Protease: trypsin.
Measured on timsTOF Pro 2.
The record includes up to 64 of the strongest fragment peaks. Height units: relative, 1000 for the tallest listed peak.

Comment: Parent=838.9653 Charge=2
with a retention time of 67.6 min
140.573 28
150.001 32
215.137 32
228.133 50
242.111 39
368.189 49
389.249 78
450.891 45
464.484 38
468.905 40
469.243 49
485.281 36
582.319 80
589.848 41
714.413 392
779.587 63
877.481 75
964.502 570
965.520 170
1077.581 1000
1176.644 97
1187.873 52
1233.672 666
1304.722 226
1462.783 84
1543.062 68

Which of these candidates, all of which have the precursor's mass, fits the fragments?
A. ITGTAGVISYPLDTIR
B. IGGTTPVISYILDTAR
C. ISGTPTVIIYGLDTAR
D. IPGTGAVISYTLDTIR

ITGTAGVISYPLDTIR, listed as A. b and y ions matched: 10 for A, 1 for B, 0 for C and 1 for D.

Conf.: high
Fragment annotation: y3 389.25; y6 714.41; y7 877.48; y8 964.50; y9 1077.58; y10 1176.64; y11 1233.67; y12 1304.72; y14 1462.78; b2 215.14; b7-H2O 582.32; internal-AGV 228.13